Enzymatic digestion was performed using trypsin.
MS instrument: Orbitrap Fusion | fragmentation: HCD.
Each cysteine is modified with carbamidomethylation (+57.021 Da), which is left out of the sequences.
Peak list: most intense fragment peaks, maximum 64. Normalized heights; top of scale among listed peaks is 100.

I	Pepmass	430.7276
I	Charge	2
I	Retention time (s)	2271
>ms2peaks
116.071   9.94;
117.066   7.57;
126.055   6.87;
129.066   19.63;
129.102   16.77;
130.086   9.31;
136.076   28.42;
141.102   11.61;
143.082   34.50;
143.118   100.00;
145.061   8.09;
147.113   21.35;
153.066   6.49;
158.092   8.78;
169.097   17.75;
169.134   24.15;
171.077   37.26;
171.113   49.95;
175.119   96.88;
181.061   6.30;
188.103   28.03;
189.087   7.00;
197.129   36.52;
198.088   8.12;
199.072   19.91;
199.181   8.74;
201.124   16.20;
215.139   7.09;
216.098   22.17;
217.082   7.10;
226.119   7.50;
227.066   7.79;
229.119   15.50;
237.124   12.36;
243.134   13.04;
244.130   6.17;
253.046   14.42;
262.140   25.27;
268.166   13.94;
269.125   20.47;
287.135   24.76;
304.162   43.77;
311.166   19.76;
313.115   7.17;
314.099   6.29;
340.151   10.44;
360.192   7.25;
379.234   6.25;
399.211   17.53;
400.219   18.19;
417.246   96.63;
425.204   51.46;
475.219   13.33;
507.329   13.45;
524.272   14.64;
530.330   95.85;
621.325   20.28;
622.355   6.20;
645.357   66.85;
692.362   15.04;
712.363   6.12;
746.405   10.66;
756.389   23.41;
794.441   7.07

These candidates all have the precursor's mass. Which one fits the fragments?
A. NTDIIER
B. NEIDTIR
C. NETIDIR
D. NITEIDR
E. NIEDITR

Answer: A (NTDIIER). Count the b and y ions that match: 7 for A, 2 for B, 2 for C, 2 for D and 2 for E.

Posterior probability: 99%
Fragment annotation: 158.09 = y(1)-NH3; 175.12 = y(1); 188.10 = a(2); 198.09 = b(2)-H2O; 199.07 = b(2)-NH3; 216.10 = b(2); 287.14 = y(2)-NH3; 304.16 = y(2); 313.12 = b(3)-H2O; 314.10 = b(3)-NH3; 400.22 = y(3)-NH3; 417.25 = y(3); 530.33 = y(4); 645.36 = y(5); 746.41 = y(6)